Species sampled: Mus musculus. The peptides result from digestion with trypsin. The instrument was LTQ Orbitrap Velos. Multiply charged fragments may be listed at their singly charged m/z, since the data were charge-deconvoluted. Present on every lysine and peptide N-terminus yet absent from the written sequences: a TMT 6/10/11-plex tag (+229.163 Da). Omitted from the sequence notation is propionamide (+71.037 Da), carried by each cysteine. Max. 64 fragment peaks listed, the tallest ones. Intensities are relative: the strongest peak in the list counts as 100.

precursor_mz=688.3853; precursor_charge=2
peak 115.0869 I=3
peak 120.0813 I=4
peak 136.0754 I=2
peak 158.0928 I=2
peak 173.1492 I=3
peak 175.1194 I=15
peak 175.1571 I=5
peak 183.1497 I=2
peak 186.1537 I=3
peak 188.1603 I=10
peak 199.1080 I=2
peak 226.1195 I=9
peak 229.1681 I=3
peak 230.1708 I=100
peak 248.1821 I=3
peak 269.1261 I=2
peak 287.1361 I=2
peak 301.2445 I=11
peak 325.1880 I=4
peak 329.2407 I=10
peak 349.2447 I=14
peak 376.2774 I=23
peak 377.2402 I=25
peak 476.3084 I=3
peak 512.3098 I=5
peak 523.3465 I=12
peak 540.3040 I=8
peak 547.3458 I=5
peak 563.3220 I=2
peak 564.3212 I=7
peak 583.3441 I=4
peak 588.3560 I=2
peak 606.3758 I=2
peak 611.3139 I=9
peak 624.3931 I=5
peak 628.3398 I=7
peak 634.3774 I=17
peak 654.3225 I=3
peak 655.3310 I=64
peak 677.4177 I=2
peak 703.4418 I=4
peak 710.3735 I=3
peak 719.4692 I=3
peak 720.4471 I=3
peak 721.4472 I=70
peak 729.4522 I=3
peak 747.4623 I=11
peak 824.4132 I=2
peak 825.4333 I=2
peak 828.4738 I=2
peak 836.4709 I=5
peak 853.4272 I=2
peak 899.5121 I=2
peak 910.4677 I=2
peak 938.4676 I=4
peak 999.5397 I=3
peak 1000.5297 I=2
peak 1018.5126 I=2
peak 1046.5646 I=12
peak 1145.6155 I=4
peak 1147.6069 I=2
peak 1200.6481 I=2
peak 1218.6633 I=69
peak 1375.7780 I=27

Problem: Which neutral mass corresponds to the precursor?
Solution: Subtract 1.00728 from the m/z and multiply the result by 2: 1374.756 Da.

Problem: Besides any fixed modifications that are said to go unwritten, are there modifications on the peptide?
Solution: No modification to report.

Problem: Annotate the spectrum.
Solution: 120.0813 [Imm-F], 136.0754 [Imm-Y], 230.1708 [tag ion], 349.2447 [a1], 376.2774 [y1], 377.2402 [b1], 512.3098 [a2], 523.3465 [y2], 540.3040 [b2], 624.3931 [y3], 655.3310 [b3], 703.4418 [y4-H2O], 721.4472 [y4], 825.4333 [a5], 836.4709 [y5], 853.4272 [b5], 999.5397 [y6], 1375.7780 [precursor]

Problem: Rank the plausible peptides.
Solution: FYDPTFK
Chance of being right: 99%
Lower-ranked matches: none found

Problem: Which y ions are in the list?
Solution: y1, y2, y3, y4, y5 and y6.